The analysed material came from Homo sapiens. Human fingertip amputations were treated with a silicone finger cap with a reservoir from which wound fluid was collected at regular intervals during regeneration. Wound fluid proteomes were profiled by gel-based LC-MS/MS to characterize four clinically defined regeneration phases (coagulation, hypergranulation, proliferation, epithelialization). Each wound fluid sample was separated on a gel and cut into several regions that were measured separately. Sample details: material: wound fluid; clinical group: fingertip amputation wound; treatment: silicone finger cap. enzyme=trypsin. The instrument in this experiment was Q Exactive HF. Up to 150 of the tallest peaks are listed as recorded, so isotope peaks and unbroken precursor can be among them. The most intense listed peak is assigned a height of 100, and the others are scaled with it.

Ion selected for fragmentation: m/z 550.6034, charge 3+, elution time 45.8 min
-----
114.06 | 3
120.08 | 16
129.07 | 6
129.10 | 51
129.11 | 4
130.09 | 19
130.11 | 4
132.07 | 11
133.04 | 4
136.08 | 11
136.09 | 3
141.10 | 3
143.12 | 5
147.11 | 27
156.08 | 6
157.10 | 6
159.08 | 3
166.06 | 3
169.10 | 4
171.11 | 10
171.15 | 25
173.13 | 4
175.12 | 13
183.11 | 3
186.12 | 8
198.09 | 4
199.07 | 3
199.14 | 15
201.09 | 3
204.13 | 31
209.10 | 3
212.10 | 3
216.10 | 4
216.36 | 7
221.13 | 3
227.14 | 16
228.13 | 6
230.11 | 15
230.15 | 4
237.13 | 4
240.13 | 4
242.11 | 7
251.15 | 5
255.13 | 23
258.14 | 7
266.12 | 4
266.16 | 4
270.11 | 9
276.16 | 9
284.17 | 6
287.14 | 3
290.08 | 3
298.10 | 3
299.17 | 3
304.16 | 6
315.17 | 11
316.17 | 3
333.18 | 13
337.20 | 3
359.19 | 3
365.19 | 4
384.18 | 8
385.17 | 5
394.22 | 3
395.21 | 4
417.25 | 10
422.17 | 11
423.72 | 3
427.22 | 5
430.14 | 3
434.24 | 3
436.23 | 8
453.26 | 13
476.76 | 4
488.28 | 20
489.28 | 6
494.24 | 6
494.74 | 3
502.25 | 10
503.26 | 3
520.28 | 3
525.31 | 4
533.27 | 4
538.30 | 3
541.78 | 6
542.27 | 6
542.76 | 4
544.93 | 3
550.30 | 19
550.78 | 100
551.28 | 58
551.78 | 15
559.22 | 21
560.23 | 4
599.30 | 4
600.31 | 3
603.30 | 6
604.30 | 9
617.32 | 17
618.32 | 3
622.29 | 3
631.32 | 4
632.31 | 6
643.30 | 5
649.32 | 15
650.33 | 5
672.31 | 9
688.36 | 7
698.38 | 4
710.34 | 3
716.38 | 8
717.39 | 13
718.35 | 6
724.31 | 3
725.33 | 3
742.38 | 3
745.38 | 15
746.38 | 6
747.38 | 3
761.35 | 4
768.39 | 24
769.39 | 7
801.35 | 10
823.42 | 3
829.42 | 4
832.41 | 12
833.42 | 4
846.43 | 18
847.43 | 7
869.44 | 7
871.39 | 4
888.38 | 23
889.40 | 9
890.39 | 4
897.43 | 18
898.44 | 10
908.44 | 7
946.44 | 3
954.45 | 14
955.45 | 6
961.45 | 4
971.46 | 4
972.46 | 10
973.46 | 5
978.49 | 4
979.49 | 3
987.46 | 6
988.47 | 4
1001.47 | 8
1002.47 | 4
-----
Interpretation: KGTFSQLSELHC[+57.0215]DK, 0.99
Mods: carbamidomethylation on C12
Molecular formula: C70H112N20O24S
Mass error: +0.3 ppm
Protein: Hemoglobin subunit delta (HBD, P02042)
Organism: Homo sapiens
Measured neutral mass: 1648.788 Da
Peptide ends: one end was not made by the enzyme
Stretches of unproven order: T3-F4, S5-Q6, C12-D13
Fragment ions: 147.11 y1 +K, 422.17 y3 +C[+57.0215]D, 559.22 y4 +H, 672.31 y5 +L, 801.35 y6 +E, 888.38 y7 +S, 1001.47 y8 +L, 761.35 y13++, 186.12 b2 +KG, 434.24 b4 +TF, 649.32 b6 +SQ, 978.49 b9 +LSE, 129.10 y1-H2O, 130.09 y1-NH3, 169.10 b2-NH3, 503.26 b5-H2O, 631.32 b6-H2O, 632.31 b6-NH3, 745.38 b7-NH3, 832.41 b8-NH3, 961.45 b9-NH3, 544.93 p-NH3+++, 120.08 immonium F, 133.04 immonium C(cam), 130.11 y1-H2O 13C, 560.23 y4 13C, 650.33 b6 13C, 746.38 b7-NH3 13C, 747.38 b7-NH3 13C2, 833.42 b8-NH3 13C, 979.49 b9 13C, 1002.47 y8 13C